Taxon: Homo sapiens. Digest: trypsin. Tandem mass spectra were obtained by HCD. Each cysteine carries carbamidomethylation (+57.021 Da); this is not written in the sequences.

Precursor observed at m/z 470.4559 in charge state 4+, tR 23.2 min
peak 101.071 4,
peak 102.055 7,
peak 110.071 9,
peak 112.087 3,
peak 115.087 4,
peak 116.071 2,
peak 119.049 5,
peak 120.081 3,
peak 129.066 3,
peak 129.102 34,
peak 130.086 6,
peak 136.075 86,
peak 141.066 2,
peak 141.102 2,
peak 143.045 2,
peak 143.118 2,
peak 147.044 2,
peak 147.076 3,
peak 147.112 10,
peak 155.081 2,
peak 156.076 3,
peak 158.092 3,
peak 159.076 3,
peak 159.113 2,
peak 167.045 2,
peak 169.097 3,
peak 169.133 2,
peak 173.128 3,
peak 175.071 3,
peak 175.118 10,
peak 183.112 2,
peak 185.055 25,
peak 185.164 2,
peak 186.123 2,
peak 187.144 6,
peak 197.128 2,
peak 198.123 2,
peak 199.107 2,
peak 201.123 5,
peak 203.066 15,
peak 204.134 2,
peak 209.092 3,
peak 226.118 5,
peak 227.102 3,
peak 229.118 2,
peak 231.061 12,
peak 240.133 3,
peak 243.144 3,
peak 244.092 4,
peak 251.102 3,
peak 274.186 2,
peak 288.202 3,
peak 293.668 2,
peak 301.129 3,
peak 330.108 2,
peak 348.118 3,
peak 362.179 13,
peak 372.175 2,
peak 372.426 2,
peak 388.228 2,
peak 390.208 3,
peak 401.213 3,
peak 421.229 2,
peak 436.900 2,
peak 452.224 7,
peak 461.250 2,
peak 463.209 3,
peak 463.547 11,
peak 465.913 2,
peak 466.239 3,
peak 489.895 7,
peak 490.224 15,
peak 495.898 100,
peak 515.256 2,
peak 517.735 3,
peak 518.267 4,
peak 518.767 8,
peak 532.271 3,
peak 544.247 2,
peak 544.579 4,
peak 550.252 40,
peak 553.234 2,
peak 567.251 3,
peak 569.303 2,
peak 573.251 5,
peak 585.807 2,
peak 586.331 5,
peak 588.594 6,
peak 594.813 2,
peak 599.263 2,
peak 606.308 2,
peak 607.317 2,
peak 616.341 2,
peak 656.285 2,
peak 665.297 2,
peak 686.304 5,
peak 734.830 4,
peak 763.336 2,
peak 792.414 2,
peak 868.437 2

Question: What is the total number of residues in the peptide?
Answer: 16 residues in total.

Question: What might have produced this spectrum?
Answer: DDYPSRGYSDRDGYGR 99%

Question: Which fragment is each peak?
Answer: y13+++ at 495.898, imm. Y at 136.075, y14+++ at 550.252, a2+ at 203.066, y6++ at 362.179, b2+ at 231.061, y12+++ at 463.547, y1+ at 175.118, y4+ at 452.224, y15+++ at 588.594, y10++ at 573.251, y12-NH3++ at 686.304, y13-NH3++ at 734.830, internal YS at 251.102, y5+ at 567.251, imm. R-NH3 at 112.087, y1-NH3+ at 158.092, y8++ at 463.209, y13++++ at 372.175, y13++++ iso1 at 372.426